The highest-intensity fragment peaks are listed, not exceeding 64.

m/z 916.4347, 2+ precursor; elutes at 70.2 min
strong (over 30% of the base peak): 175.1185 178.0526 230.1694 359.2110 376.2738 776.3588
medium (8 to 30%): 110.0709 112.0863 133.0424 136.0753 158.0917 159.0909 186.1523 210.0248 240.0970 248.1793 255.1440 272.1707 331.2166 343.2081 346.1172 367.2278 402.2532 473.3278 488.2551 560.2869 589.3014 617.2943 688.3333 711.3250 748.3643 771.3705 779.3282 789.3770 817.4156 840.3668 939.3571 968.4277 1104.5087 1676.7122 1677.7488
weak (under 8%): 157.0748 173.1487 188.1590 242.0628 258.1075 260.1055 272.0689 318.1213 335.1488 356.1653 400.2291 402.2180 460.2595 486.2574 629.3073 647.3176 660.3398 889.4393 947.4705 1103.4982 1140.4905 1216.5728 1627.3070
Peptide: [TMT6plex]-EEEATWQEQEAPR
Reliability: almost certain, 99%
Lower-ranked matches: none
Monoisotopic mass: 1830.8587 Da | Precursor error: -2.1 ppm | Matched intensity: 42% | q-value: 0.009 | Order not shown by the fragments: W6-E10
Peak labels:
  112.09 immonium R-NH3
  158.09 y1-NH3
  159.09 immonium W
  175.12 y1
  230.17 intact tag
  255.14 y2-NH3
  272.17 y2
  331.22 a1
  343.21 y3
  359.21 b1
  460.26 a2
  488.26 b2
  589.30 a3
  617.29 b3
  660.34 a4
  688.33 b4
  771.37 b5-H2O
  789.38 b5

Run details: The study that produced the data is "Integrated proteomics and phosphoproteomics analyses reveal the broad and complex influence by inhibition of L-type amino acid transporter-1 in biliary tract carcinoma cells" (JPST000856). The sample comes from Homo sapiens. Recorded for this sample: strain: HuCCT1; material: biliary tract cancer cells; extract: whole proteome. The sample was digested using trypsin. The instrument was Q Exactive.